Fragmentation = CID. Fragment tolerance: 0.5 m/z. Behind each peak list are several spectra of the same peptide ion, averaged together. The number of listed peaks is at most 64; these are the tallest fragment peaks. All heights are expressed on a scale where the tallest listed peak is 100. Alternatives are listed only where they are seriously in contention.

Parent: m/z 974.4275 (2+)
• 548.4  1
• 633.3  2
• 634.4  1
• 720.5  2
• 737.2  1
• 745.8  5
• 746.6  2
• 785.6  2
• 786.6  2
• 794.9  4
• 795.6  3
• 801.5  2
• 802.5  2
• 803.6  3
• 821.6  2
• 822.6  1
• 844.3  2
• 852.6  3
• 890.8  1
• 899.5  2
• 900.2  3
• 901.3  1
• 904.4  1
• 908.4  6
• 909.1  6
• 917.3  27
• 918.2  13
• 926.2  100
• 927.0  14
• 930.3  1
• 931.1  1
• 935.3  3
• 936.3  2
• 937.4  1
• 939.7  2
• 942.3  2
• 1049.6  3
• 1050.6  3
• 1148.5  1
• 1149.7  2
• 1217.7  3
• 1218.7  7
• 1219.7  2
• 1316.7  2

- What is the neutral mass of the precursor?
  Neutral mass: 1946.840 Da; formula: (m/z − 1.00728) × 2.

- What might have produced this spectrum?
  1. NMDGSKS[+79.9663]VNNTTASNISK - 85%
2. NMDGS[+79.9663]KSVNNTTASNISK - 10%

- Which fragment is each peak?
  y17++ or y9-H2O = 917.3; y10 = 1049.6; y12-H3PO4 = 1217.7; y9 = 935.3; b8-H3PO4 = 801.5; b8 = 899.5; b6 = 633.3; y9 13C = 936.3

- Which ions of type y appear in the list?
  y9 and y10.